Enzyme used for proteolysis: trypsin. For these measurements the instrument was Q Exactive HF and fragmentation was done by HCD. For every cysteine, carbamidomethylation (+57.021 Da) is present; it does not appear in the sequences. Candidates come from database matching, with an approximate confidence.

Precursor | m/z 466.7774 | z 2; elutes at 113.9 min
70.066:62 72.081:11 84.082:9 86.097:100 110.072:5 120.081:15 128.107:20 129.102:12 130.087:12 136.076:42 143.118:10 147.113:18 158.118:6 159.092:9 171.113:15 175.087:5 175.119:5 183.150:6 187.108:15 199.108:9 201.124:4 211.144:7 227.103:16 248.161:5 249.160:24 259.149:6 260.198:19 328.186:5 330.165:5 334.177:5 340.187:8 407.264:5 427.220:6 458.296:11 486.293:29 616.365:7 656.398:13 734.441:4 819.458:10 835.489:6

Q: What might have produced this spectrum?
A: {"IYGLPELK": "confident"}

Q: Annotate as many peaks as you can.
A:
mz,ion
70.066,P immonium
84.082,K-NH3 immonium
86.097,L/I immonium
129.102,y1-H2O
130.087,y1-NH3
136.076,Y immonium
143.118,int. GL-CO
147.113,y1
171.113,int. GL
183.150,int. LP-CO
199.108,int. PE-CO
211.144,int. LP
227.103,int. PE
249.160,a2
260.198,y2
334.177,b3
340.187,int. LPE
486.293,y4
656.398,y6
819.458,y7

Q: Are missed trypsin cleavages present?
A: No missed cleavages.